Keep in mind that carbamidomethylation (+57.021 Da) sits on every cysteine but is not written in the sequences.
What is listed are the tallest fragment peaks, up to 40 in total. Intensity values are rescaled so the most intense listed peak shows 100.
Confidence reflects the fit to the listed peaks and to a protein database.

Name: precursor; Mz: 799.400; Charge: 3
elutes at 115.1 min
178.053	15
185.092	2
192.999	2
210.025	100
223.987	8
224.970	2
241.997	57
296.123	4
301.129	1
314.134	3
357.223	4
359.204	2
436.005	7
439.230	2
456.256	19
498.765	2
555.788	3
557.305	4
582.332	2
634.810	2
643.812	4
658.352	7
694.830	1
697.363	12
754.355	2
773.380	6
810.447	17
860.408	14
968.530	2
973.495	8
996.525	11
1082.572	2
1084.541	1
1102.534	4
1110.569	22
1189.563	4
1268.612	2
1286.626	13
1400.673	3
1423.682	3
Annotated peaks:
ion	m/z
y3 +PSR	359.204
y4 +P	456.256
y5 +T	557.305
y6 +T	658.352
y7 +D	773.380
y8 +S	860.408
y9 +L	973.495
y10 +E	1102.534
y11 +S	1189.563
y12 +P	1286.626
y12^2+	643.812
y13 +N	1400.673
b3 +RVT	357.223
b5 +PQ	582.332
b6 +D	697.363
b7 +L	810.447
b8 +W	996.525
b8^2+	498.765
b9 +N	1110.569
b9^2+	555.788
b12 +PSE	1423.682
y4-NH3	439.230
y10-H2O	1084.541
y12-H2O	1268.612
y12-H2O^2+	634.810
a8	968.530
a9	1082.572
int(PS)	185.092
int(PSE-H2O)	296.123
int(WN)	301.129
int(PSE)	314.134
int(PQDLWN)	754.355
Best hit: RVTPQDLWNPSELSDTTPPSR [99%]
Mods: none; Elemental formula: C103H162N30O36; Monoisotopic mass: 2395.1768 Da; Bonds covered: 15 of 20; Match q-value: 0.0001; Measured neutral mass: 2395.178 Da

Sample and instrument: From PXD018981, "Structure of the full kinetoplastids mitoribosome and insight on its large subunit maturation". The study's record names Leishmania tarentolae and Trypanosoma cruzi cruzi. Cleaved with trypsin. Analysis was carried out on Q Exactive.